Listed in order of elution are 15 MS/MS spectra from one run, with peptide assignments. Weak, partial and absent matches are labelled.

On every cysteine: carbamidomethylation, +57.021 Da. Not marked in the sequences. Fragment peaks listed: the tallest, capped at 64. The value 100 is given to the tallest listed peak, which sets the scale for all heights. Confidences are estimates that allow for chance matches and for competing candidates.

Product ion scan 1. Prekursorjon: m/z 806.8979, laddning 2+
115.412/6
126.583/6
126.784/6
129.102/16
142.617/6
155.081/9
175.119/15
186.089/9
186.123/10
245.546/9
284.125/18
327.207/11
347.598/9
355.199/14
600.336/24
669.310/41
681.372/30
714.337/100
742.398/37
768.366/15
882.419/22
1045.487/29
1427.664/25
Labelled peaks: int PG 155.081; y1 175.119; b2 186.123; int PGE 284.125; y6 669.310; y13^2+ 714.337; y7 768.366; y8 882.419; y9 1045.487; y13 1427.664
Match: GKPGEVYNVGGHNER (highly likely)
Formula: C68H105N23O23 | Cleavages seen: 6 of 14 | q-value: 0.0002 | Observed mass: 1611.781 Da

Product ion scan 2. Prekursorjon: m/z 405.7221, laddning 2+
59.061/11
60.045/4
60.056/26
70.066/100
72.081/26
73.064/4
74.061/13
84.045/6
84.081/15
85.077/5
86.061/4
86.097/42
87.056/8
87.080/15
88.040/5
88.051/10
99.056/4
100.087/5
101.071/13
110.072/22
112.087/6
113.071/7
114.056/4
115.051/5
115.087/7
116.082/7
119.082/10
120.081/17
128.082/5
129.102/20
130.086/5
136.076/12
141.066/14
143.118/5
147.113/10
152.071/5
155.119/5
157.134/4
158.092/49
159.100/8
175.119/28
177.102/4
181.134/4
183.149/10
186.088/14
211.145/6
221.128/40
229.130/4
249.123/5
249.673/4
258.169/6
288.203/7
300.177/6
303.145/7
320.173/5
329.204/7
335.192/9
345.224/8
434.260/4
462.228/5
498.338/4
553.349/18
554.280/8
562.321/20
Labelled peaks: imm. S 60.045; imm. V 72.081; a1 74.061; imm. K-NH3 84.081; imm. F 120.081; y1-H2O 129.102; y1-NH3 130.086; y1 147.113; a2 221.128; b2 249.123; y3 335.192; y4 434.260; y6 562.321
Match: TFGAVSTK (almost certain)
Formula: C36H59N9O12 | Cleavages seen: 4 of 7 | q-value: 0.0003 | Observed mass: 809.430 Da

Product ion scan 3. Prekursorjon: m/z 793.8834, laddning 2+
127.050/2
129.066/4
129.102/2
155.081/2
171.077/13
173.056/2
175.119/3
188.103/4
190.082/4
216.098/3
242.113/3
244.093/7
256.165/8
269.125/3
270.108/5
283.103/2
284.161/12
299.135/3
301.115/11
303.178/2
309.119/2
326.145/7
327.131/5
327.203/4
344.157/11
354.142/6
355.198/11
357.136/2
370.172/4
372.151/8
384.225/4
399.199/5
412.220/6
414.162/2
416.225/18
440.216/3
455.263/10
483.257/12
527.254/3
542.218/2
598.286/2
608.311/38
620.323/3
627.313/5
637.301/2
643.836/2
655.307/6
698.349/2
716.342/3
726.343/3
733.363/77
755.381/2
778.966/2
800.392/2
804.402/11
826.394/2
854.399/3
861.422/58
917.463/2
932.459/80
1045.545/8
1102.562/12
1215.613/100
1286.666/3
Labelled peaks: y1 175.119; y2 303.178; b5 542.218; b7 726.343; y7 861.422; y8 932.459; y9 1045.545
Match: [Gln->pyro-Glu]-QTAEEIADCLGIQR (highly likely)
Formula: C65H107N19O25S | Cleavages seen: 5 of 13 | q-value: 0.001 | Observed mass: 1585.752 Da

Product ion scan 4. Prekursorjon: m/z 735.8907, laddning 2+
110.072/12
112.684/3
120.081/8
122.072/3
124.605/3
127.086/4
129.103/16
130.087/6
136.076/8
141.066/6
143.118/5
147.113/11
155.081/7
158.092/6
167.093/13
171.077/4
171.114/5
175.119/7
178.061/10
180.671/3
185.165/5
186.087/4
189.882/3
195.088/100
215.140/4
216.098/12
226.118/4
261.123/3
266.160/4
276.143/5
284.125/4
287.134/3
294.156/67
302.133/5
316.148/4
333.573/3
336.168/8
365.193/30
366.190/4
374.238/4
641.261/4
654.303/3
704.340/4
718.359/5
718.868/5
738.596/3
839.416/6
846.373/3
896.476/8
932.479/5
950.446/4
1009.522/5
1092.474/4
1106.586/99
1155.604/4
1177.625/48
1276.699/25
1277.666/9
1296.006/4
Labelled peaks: imm. H 110.072; int PG-CO 127.086; imm. Y 136.076; int VA-CO 143.118; int PG 155.081; y1-NH3 158.092; a2 167.093; int VA 171.114; y1 175.119; b2 195.088; int TL 215.140; int APG 226.118; a3 266.160; b3-H2O 276.143; y2-NH3 287.134; b3 294.156; b4 365.193; y9 1009.522; y10 1106.586; y11 1177.625; y12 1276.699
Match: GHVAPGLYSTLAER (highly likely)
Formula: C65H103N19O20 | Cleavages seen: 5 of 13 | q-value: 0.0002 | Observed mass: 1469.767 Da

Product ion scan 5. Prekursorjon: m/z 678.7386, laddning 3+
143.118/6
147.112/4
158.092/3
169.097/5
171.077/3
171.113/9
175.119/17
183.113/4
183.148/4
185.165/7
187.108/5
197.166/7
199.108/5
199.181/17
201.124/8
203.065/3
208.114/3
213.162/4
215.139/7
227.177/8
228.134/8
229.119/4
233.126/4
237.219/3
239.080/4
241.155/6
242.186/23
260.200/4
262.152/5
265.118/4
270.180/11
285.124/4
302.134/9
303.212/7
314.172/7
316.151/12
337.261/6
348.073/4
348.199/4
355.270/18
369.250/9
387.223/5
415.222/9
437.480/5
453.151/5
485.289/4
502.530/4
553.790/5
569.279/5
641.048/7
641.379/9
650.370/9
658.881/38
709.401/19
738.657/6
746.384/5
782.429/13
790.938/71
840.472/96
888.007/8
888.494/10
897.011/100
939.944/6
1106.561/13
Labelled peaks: y1-NH3 158.092; int TP-CO 171.113; y1 175.119; int IV-CO 185.165; int TP 199.108; int IV 213.162; int NL 228.134; b2 242.186; int YT 265.118; b3-H2O 337.261; b3 355.270; y9^2+ 485.289; y12-NH3^2+ 650.370; y12^2+ 658.881; y13^2+ 709.401; y14-NH3^2+ 782.429; y14^2+ 790.938; y15^2+ 840.472; y16-H2O^2+ 888.007; y16-NH3^2+ 888.494; y16^2+ 897.011
Match: LKIVYTPLHGTGNLPVRR (highly likely)
Formula: C93H156N28O23 | Cleavages seen: 7 of 17 | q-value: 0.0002 | Observed mass: 2033.194 Da

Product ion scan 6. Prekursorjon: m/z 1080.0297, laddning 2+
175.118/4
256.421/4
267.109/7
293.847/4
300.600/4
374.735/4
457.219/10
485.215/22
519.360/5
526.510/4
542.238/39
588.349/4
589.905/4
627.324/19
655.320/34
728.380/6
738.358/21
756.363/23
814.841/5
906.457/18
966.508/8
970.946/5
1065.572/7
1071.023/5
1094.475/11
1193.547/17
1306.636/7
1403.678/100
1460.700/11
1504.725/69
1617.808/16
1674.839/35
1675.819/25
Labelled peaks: y1 175.118; int EH 267.109; a4 457.219; b4 485.215; b5 542.238; y5 588.349; a6 627.324; b6 655.320; b7-H2O 738.358; b7 756.363; y16^2+ 906.457; b9 966.508; b10 1065.572; parent-H2O^2+ 1071.023; y9 1094.475; y10 1193.547; y11 1306.636; y12 1403.678; y13 1504.725; y14 1617.808; y15 1674.839
Match: AFEHGITPIVCCGETLAQR (almost certain)
Formula: C92H147N27O29S2 | Cleavages seen: 10 of 18 | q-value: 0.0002 | Observed mass: 2158.045 Da

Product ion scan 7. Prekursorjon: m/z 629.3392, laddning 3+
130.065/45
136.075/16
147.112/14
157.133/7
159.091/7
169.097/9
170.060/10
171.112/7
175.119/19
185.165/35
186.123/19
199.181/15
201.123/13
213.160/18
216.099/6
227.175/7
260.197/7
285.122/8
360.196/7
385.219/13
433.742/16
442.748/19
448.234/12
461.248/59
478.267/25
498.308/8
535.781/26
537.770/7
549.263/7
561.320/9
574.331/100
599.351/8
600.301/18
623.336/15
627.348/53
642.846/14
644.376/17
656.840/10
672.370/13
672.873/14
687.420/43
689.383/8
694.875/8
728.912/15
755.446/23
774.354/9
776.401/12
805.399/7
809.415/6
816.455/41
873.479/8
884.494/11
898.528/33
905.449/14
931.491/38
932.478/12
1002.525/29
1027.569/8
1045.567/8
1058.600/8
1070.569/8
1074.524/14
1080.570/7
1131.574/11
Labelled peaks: y1 175.119; int IL-CO 199.181; int LS 201.123; int SQ 216.099; int IL 227.175; b3 385.219; b7-H2O^2+ 433.742; b7^2+ 442.748; y4 461.248; b8^2+ 478.267; b4 498.308; b9^2+ 535.781; y5 574.331; a5 599.351; b10^2+ 600.301; parent-H2O^3+ 623.336; b5 627.348; b11^2+ 656.840; y6 687.420; b6 755.446; y7 816.455; b7 884.494; y8 931.491; y9 1002.525; b9 1070.569; y10 1131.574
Match: IRDIEKEADEILSQAR (almost certain)
Formula: C79H136N24O29 | Cleavages seen: 11 of 15 | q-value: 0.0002 | Observed mass: 1884.996 Da

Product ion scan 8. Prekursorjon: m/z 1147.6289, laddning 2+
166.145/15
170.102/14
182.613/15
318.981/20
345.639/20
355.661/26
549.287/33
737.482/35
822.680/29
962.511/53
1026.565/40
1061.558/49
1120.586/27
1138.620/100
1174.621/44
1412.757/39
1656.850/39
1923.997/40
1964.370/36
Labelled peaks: y5 549.287; y19^2+ 962.511; y20^2+ 1026.565; y11 1061.558; parent-H2O^2+ 1138.620; y12 1174.621; y14 1412.757; y16 1656.850; y19 1923.997
Match: EIKPAVMITHIGGIDAVAETTK (highly likely)
Formula: C101H172N26O32S | Cleavages seen: 7 of 21 | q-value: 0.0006 | Observed mass: 2293.243 Da

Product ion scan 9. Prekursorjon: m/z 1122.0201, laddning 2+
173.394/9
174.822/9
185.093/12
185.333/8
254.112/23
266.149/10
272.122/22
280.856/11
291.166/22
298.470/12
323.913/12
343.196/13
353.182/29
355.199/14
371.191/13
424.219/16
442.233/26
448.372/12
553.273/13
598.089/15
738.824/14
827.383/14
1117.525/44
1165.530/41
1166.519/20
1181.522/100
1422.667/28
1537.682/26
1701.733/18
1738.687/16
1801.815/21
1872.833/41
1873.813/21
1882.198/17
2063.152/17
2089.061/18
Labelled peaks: b2 185.093; b3-H2O 254.112; b3 272.122; y3 291.166; a4 343.196; b4-H2O 353.182; int PSVA 355.199; b4 371.191; b5-H2O 424.219; b5 442.233; y11-CH4SO 1117.525; y11 1181.522; y13 1422.667; y14 1537.682; y16 1801.815; y17 1872.833
Match: SPSVATYDLQPEMSAM[Oxidation]EVGSK (about even) or SPSVATYDLQPEM[Oxidation]SAMEVGSK (about even)
These differ only in where the modification sits.
Observed mass: 2242.026 Da

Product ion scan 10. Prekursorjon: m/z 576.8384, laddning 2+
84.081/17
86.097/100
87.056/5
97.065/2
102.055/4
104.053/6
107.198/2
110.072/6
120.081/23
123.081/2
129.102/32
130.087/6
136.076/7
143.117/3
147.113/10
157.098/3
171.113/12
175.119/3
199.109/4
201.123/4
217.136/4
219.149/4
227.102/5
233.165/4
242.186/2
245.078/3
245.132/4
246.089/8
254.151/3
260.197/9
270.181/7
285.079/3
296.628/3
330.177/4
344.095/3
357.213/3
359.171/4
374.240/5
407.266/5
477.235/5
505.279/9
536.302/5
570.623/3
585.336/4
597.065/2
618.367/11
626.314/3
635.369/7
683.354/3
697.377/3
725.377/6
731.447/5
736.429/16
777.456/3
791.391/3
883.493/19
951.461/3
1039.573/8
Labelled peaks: imm. K-NH3 84.081; imm. L/I 86.097; imm. E 102.055; imm. F 120.081; y1-H2O 129.102; y1-NH3 130.087; a2 143.117; y1 147.113; int GV 157.098; b2 171.113; int TV 201.123; a3 242.186; y2 260.197; b3 270.181; y3 407.266; int FTVE 477.235; y4 536.302; y5 635.369; y6 736.429; y7 883.493; y9 1039.573
Match: LGVFTVEFIK (almost certain)
Formula: C57H89N11O14 | Cleavages seen: 9 of 9 | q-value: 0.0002 | Observed mass: 1151.662 Da

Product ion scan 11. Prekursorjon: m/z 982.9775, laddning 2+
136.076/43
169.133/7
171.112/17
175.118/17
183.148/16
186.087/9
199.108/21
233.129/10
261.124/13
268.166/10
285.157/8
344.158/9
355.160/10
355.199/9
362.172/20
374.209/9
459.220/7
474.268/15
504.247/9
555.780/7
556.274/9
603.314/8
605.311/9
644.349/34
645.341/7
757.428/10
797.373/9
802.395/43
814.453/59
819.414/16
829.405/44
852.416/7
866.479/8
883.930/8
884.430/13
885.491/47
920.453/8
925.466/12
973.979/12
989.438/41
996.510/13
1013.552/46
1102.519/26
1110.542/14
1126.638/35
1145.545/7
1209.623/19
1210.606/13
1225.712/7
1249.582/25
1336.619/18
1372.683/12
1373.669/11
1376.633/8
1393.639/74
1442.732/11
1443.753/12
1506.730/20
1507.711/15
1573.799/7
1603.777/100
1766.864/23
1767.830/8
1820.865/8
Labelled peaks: imm. Y 136.076; a2 171.112; y1 175.118; b2 199.108; int PY-CO 233.129; int PY 261.124; int PIG 268.166; b3-H2O 344.158; int PIGS 355.199; b3 362.172; int YPI 374.209; b4 459.220; y4 474.268; y5 603.314; y14^2+ 802.395; y7 829.405; y15^2+ 883.930; y15^2+ 13C 884.430; parent-H2O^2+ 973.979; y8 989.438; y9 1102.519; y10 1249.582; y11 1336.619; y12-NH3 1376.633; y12 1393.639; y13 1506.730; y14 1603.777; y15 1766.864
Match: TPYPIGSFLCPEEGLER (almost certain)
Formula: C88H133N21O28S | Cleavages seen: 12 of 16 | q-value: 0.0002 | Observed mass: 1963.940 Da

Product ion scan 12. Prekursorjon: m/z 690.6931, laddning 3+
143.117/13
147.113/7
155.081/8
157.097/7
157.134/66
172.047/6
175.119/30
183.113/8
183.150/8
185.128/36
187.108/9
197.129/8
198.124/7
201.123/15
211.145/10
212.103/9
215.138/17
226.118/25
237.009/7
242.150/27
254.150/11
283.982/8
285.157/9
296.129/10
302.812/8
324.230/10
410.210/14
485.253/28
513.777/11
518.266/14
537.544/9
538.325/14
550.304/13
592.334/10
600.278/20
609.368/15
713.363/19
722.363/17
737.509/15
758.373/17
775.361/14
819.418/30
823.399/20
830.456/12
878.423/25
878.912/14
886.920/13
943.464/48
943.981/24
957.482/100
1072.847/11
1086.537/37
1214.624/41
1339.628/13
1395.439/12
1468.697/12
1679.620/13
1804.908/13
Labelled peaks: a2 157.134; y1 175.119; b2 185.128; int SV 187.108; int LQ 242.150; y3 485.253; y4 600.278; y5 713.363; y12^2+ 758.373; y14-NH3^2+ 878.423; y14^2+ 886.920; y15^2+ 943.464; y7 957.482; y8 1086.537; y9 1214.624
Match: AILQEDSVKEPFLDYFR (almost certain)
Formula: C96H144N22O29 | Cleavages seen: 10 of 16 | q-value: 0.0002 | Observed mass: 2069.057 Da

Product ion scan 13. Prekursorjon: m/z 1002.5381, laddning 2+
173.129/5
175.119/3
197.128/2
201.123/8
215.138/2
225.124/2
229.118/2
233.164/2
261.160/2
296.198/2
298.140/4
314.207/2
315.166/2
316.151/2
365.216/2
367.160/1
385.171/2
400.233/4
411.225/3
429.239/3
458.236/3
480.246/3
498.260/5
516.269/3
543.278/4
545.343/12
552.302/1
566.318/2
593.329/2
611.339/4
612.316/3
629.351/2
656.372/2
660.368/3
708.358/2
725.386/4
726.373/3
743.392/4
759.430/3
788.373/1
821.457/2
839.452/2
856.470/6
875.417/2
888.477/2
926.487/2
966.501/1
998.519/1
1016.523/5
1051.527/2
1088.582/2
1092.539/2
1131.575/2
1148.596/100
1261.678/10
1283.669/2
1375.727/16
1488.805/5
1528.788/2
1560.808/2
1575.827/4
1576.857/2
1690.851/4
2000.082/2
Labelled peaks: a2 173.129; y1 175.119; b2 201.123; int LD 229.118; b3-H2O 296.198; int LDS-H2O 298.140; b3 314.207; int SLN 315.166; int LDS 316.151; b4-H2O 411.225; b4 429.239; b5-H2O 498.260; b5 516.269; y5 545.343; b6-H2O 611.339; b6 629.351; y6 660.368; b7-H2O 725.386; b7-NH3 726.373; b7 743.392; y7 759.430; b8-NH3 839.452; b8 856.470; y8 888.477; y9 1051.527; y10-NH3 1131.575; y10 1148.596; y11 1261.678; y12 1375.727; y13 1488.805; y14 1575.827; y15 1690.851
Match: SLLDSLNIPYEVDTGIVR (almost certain)
Formula: C89H146N22O30 | Cleavages seen: 13 of 17 | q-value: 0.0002 | Observed mass: 2003.062 Da

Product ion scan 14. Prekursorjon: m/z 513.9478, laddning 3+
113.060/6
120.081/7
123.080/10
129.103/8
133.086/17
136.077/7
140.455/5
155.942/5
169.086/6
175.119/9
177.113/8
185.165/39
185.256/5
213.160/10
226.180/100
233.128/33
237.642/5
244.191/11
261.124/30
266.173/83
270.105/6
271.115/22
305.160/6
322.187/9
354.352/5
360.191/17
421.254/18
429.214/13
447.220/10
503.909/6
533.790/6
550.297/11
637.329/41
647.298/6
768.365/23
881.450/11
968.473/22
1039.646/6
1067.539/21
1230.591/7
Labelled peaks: imm. F 120.081; imm. Y 136.077; y1 175.119; a2 185.165; b2 213.160; y2-NH3 305.160; y2 322.187; int VPY 360.191; y3 421.254; int PYVS 447.220; y4 550.297; y5 637.329; y6 768.365; y7 881.450; y8 968.473; y9 1067.539
Match: LVPYVSLMSEVFR (almost certain)
Formula: C72H114N16O19S | Cleavages seen: 10 of 12 | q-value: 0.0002 | Observed mass: 1538.822 Da

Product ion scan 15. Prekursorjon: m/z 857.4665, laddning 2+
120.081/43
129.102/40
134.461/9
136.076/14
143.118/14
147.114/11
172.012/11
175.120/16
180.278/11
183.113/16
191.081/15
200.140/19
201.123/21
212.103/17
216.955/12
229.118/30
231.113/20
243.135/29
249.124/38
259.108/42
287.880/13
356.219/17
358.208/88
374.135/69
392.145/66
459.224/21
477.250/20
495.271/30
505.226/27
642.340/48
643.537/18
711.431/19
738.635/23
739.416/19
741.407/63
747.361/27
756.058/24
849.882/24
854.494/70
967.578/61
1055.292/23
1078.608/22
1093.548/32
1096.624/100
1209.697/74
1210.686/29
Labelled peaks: imm. F 120.081; y1-H2O 129.102; y1 147.114; int DL-CO 201.123; int PN 212.103; int DL 229.118; int LE 243.135; a2 249.124; b2-H2O 259.108; int LLE 356.219; y3 358.208; b3-H2O 374.135; b3 392.145; y4 495.271; b4 505.226; y5 642.340; y6 741.407; b6 747.361; y7 854.494; y8 967.578; y9-H2O 1078.608; y9 1096.624; y10 1209.697
Match: EFDLLELLVFHPNK (almost certain)
Formula: C82H124N18O22 | Cleavages seen: 10 of 13 | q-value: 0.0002 | Observed mass: 1712.918 Da

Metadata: Organisms in this study: Anaerostipes caccae and Pseudoramibacter alactolyticus. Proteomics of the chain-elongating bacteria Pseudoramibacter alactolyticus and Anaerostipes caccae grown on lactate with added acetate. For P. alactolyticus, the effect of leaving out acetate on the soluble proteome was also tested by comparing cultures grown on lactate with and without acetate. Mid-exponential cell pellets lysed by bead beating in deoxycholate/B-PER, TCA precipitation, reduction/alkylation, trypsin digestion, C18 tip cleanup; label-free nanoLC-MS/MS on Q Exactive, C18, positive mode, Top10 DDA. Sample conditions: material: cells; time: mid-exponential phase. Enzymatic digestion was performed using trypsin. Instrument: Q Exactive (fragmentation by HCD).